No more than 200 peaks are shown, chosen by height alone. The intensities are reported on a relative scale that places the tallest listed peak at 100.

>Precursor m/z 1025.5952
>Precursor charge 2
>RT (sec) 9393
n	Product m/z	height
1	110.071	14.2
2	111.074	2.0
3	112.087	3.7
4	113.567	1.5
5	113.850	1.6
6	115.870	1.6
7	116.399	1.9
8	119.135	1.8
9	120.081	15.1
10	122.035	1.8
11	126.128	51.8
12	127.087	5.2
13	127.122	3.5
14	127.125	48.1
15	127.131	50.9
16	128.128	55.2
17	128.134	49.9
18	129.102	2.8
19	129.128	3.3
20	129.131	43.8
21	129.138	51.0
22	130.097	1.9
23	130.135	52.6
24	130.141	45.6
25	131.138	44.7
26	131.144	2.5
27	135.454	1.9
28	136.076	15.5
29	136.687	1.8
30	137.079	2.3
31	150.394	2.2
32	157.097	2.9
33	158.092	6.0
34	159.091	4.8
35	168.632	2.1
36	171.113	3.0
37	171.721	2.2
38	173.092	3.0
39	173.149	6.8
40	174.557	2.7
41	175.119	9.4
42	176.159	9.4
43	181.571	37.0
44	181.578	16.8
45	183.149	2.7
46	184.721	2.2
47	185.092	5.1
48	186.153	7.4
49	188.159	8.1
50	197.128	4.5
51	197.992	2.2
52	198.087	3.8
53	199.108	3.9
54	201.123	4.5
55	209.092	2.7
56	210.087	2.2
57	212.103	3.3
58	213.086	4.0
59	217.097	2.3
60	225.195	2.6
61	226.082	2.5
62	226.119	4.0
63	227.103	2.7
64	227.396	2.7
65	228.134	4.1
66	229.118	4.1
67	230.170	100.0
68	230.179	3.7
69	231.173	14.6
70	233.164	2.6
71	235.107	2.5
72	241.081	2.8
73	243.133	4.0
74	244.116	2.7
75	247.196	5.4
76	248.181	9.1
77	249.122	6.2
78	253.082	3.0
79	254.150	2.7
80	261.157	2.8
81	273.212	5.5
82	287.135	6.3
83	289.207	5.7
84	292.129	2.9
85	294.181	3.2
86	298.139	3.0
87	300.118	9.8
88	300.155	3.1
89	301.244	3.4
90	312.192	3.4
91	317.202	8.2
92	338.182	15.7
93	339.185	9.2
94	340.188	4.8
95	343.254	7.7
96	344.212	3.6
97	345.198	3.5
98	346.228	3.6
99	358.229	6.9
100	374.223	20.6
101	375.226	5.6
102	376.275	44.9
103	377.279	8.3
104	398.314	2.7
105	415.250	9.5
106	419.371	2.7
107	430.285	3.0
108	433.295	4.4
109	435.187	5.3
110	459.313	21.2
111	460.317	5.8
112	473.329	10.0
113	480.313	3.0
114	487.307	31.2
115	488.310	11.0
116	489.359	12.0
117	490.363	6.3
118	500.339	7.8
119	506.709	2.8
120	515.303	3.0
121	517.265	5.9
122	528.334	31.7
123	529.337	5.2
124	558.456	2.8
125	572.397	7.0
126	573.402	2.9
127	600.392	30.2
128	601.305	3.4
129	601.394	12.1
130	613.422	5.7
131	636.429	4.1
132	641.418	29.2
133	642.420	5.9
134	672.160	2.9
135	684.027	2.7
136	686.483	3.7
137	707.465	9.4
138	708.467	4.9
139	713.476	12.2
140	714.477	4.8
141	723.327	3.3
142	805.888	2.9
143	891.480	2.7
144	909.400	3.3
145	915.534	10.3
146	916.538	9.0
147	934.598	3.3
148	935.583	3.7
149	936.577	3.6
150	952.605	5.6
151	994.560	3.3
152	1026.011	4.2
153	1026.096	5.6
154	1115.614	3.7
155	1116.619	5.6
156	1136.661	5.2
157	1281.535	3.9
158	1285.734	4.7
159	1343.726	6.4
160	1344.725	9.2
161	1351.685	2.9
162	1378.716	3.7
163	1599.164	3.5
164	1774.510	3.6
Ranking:
1) (+229.16)-SGILISDAELDAFLK(+229.16)	0.99
Modifications: a TMT 6/10/11-plex tag on the N-terminus and a TMT 6/10/11-plex tag on K15; Calculated mass: 2049.1764 Da; Mass error: -0.2 ppm; Share of listed intensity explained: 61%; Backbone bonds with an ion: 11 of 14; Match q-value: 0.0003; Source protein: Zinc finger FYVE domain-containing protein 16 (Zfyve16, Q80U44); Protein positions: 513-527; Organism: Mus musculus; Neutral mass: 2049.176 Da
Annotation:
- 230.170: intact tag
- 128.128: tag reporter
- 130.135: tag reporter
- 126.128: tag reporter
- 129.138: tag reporter
- 127.131: tag reporter
- 128.134: tag reporter
- 127.125: tag reporter
- 130.141: tag reporter
- 376.275: y1+
- 131.138: tag reporter
- 129.131: tag reporter
- 487.307: b3+
- 600.392: b4+
- 459.313: a3+
- 374.223: b2+
- 120.081: immonium F
- 231.173: intact tag isotope
- 713.476: b5+
- 601.394: b4+ isotope
- 489.359: y2+
- 488.310: b3+ isotope
- 915.534: b7+
- 707.465: y4+
- 1344.725: b11+ isotope
- 916.538: b7+ isotope
- 377.279: y1+ isotope
- 317.202: b1+
- 572.397: a4+
- 1343.726: b11+
- 490.363: y2+ isotope
- 460.317: a3+ isotope
- 289.207: a1+
- 375.226: b2+ isotope
- 708.467: y4+ isotope
- 714.477: b5+ isotope
- 636.429: y3+
- 1115.614: b9+
- 935.583: y6+
- 346.228: a2+
- 127.122: tag reporter
- 129.128: tag reporter
- 300.155: internal LDA
- 573.402: a4+ isotope
- 131.144: tag reporter

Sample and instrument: This sample is of Mus musculus origin. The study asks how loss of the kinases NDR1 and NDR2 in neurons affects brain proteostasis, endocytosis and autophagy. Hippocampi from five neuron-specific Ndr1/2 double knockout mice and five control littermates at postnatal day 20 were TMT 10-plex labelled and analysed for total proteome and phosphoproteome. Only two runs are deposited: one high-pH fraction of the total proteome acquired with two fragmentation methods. Digestion protease: trypsin. Fragmentation was carried out by HCD, with Orbitrap Eclipse as the instrument.